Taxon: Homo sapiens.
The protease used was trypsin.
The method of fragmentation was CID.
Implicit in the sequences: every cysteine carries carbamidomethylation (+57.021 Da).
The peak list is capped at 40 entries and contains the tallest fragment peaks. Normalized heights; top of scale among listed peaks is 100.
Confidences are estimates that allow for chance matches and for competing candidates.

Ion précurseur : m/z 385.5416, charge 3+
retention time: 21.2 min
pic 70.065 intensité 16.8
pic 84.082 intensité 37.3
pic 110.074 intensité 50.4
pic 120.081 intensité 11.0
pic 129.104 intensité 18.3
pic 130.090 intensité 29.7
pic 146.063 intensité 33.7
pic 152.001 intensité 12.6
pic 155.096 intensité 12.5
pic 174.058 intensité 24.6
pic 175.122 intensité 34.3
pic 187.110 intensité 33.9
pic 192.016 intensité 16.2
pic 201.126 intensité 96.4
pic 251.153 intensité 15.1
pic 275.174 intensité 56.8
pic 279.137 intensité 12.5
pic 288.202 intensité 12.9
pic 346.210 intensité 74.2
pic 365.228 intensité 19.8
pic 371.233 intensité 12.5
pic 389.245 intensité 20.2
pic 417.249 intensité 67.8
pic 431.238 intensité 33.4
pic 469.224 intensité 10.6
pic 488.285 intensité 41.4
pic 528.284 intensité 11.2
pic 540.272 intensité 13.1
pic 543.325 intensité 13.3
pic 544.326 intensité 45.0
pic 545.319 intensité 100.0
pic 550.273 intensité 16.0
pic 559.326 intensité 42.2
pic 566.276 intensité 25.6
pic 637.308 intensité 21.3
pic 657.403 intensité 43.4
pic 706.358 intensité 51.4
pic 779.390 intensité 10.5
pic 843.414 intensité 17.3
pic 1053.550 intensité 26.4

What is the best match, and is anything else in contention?
TPLHW[Dioxidation]AAAAGK (0.90)

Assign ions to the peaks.
immonium P (70.065), immonium K-NH3 (84.082), immonium H (110.074), y1-H2O (129.104), y2-NH3 (187.110), y3 (275.174), y4 (346.210), y5 (417.249), b4-H2O (431.238), internal LHW[Dioxidation] (469.224), y6 (488.285), internal PLHW[Dioxidation] (566.276), internal PLHW[Dioxidation]A (637.308), y7 (706.358), y8 (843.414), y10 (1053.550)

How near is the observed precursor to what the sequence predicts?
The m/z calculates to 385.5366, so the error is +12.9 ppm.

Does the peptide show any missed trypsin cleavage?
None were missed.